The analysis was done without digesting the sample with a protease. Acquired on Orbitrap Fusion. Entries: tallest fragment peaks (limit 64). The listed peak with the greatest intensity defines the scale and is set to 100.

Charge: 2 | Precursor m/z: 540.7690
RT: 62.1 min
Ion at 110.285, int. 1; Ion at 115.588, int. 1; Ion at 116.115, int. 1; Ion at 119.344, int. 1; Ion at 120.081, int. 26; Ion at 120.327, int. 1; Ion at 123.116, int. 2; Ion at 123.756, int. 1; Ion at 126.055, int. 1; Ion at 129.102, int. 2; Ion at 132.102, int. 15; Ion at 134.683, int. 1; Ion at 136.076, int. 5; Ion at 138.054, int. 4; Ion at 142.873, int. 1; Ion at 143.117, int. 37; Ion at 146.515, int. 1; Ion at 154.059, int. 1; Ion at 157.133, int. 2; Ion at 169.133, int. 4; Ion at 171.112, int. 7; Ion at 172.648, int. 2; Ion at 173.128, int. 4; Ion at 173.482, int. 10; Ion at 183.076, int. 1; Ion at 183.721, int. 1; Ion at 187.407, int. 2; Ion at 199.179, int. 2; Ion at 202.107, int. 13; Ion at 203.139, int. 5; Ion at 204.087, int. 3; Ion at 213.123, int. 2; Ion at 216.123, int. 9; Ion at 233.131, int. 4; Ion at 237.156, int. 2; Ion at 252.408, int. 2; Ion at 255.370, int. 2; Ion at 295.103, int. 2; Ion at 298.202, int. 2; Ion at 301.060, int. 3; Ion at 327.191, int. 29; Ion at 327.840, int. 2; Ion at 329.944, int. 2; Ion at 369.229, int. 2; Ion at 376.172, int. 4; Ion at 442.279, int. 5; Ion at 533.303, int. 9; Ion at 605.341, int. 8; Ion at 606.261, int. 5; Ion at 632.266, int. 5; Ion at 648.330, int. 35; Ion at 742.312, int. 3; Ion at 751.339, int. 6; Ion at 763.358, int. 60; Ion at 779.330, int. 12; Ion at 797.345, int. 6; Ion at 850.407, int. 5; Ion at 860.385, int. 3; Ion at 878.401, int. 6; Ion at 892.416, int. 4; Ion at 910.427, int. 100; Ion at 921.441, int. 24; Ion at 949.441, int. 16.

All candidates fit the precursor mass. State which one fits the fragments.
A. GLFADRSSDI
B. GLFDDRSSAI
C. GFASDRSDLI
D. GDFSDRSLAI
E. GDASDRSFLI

Choose B, GLFDDRSSAI.

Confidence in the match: very high
Matched peaks: imm. F (120.081); y1+ (132.102); a2+ (143.117); b2+ (171.112); y2+ (203.139); y5+ (533.303); y6+ (648.330); y7+ (763.358); a8+ (850.407); b8-H2O+ (860.385); b8+ (878.401); y8-H2O+ (892.416); y8+ (910.427); a9+ (921.441); b9+ (949.441)